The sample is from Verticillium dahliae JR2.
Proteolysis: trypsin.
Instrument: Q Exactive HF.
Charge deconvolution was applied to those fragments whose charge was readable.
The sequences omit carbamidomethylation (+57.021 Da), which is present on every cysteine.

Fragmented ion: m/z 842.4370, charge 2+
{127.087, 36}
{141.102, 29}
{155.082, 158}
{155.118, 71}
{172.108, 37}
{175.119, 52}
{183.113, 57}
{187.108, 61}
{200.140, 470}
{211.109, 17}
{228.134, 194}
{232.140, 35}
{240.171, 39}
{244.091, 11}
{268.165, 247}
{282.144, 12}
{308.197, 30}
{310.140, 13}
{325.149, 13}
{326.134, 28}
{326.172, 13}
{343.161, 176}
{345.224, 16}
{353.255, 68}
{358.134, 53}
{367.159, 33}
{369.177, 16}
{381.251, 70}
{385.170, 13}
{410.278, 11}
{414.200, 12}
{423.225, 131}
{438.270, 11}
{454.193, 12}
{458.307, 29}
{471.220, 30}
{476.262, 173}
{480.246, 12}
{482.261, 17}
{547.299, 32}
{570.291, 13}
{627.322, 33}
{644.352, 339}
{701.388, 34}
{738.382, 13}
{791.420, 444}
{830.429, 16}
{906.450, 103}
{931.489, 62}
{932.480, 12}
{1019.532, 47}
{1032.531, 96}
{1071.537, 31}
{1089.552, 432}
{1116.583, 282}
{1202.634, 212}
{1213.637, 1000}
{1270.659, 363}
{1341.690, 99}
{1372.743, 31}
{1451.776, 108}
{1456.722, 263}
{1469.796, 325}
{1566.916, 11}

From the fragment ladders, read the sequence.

With a charge of 2+, the precursor at m/z 842.4370 amounts to 1682.859 Da as a neutral molecule.

Starting from water plus a proton (19.018), the y series reads from the C-terminus:
y1 175.119: +156.101 = R
y2 232.140: +57.021 = G
y4 476.262: +244.122 = a gap that could be F + P, or L/I + M
y5 547.299: +71.037 = A
y6 644.352: +97.053 = P
y7 791.420: +147.068 = F
y8 906.450: +115.030 = D
y9 1019.532: +113.082 = L/I
y10 1116.583: +97.051 = P
y11 1213.637: +97.054 = P
y12 1270.659: +57.022 = G
y13 1341.690: +71.031 = A
y14 1456.722: +115.032 = D
Final y -> MH+: 227.14 = a gap that could be A + R, or K + V, or L/I + N, or Q + V

b ladder (N-terminus first), start = proton (1.007):
b2 228.134: +227.127 = a gap that could be A + R, or L/I + N, or Q + V
b3 343.161: +115.027 = D
b4 414.200: +71.039 = A
b5 471.220: +57.020 = G

What the steps support is [227.127 Da]DAGPPLDFPA[244.122 Da]GR; they leave the rest open. Each L may be isoleucine.

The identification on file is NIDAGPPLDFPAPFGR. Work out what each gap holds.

227.127 = NI (calculated 227.127)
244.122 = PF (calculated 244.121)
Total: 1682.842 Da calculated, 1682.859 Da from the precursor.

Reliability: probable
Assignments: 175.119 y1, 232.140 y2, 476.262 y4, 547.299 y5, 644.352 y6, 791.420 y7, 906.450 y8, 1019.532 y9, 1116.583 y10, 1213.637 y11, 1270.659 y12, 1341.690 y13, 1456.722 y14, 228.134 b2, 343.161 b3, 414.200 b4, 471.220 b5, 627.322 y6-17, 211.109 b2-17, 325.149 b3-18, 326.134 b3-17, 454.193 b5-17, 200.140 a2, 127.087 internal-GP-28, 155.082 internal-GP, 244.091 internal-DAG, 308.197 internal-PPL, 326.172 internal-PLD, 423.225 internal-PPLD, 570.291 internal-PPLDF